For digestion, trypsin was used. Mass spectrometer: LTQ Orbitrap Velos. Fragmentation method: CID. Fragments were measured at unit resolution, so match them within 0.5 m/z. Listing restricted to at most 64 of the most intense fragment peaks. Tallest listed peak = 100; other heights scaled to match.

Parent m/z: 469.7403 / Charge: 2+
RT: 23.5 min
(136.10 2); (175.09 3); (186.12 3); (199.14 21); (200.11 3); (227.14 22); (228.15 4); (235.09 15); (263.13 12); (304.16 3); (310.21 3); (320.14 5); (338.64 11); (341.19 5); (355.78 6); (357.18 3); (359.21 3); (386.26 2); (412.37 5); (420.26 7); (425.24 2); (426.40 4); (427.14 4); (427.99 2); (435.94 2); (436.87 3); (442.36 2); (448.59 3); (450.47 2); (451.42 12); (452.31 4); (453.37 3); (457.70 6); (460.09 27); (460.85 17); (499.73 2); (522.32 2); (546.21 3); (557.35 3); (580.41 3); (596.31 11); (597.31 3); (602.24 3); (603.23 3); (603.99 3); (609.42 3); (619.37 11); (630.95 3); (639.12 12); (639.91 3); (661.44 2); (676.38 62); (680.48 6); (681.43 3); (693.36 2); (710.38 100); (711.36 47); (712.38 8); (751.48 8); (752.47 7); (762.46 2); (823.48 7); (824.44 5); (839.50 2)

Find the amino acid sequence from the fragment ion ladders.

For precursor m/z 469.7403 and charge 2+: neutral mass 937.466 Da.

y series read C-terminus first; origin at water plus a proton (19.018):
y1 175.09: +156.07 = R
y3 359.21: +184.12 = maybe A + L/I, or P + S; order not shown
y4 522.32: +163.11 = Y
y5 619.37: +97.05 = P
y6 676.38: +57.01 = G
y7 839.50: +163.12 = Y
The last y ion falls 98.97 short of MH+, which corresponds to V

b-ion ladder, read starting at the N-terminus, from a single proton (1.007):
b2 263.13: +262.12 = maybe D + F, or D + M(+15.99), or M + M, or V + Y; order not shown
b3 320.14: +57.01 = G
b5 580.41: +260.27 = maybe E + M, or F + L/I, or L/I + M(+15.99), or P + Y; order not shown
The last b ion falls 340.05 short of MH+ minus water, which corresponds to an unresolved gap

That gives VYGPY(184.12 Da)R; these steps do not settle the rest.

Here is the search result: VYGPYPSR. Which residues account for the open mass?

PS accounts for the 184.12 gap (calc. 184.085).
Whole peptide: calculated 937.466 Da, measured 937.466.

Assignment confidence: 0.99
Ion assignments:
136.10: imm(Y)
175.09: y1
235.09: a2
263.13: b2
320.14: b3
338.64: y6^2+
341.19: y3-H2O
359.21: y3
522.32: y4
580.41: b5
619.37: y5
676.38: y6
839.50: y7